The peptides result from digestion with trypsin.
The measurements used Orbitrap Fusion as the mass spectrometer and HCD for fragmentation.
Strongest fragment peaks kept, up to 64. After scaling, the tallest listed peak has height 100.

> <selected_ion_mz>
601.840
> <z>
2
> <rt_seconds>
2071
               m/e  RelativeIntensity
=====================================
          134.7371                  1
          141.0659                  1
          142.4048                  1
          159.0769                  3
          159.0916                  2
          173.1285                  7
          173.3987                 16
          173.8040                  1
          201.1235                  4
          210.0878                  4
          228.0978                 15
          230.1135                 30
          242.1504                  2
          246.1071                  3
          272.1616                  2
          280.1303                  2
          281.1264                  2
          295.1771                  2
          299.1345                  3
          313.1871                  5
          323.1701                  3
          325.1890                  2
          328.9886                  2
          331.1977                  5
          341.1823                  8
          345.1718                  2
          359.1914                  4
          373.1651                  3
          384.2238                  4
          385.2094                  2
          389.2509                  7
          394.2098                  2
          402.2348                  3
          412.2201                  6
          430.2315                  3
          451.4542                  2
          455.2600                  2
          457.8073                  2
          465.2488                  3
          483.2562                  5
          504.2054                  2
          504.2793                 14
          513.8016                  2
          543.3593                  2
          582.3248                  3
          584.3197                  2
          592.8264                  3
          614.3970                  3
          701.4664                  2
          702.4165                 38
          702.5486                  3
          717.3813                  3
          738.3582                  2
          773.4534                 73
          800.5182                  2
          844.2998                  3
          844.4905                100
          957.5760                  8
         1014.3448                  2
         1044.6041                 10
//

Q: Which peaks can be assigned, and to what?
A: y8 at 844.49; y7 at 773.45; y6 at 702.42; b3-18 at 228.10; y4 at 504.28; y10 at 1044.60; b4-18 at 341.18; y9 at 957.58; y3 at 389.25; internal SI-28 at 173.13; b5-18 at 412.22; a4 at 331.20; b6-18 at 483.26; internal SI at 201.12; b4 at 359.19; b3 at 246.11; b7-18 at 582.32; a5 at 402.23; b2 at 159.08; b5 at 430.23; internal SIA at 272.16; y10-18^2+ at 513.80; internal AAV at 242.15; internal AVVD at 385.21; b2-18 at 141.07

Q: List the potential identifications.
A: GTSIAAVVDTLR - 99%

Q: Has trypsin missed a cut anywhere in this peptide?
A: Zero missed sites.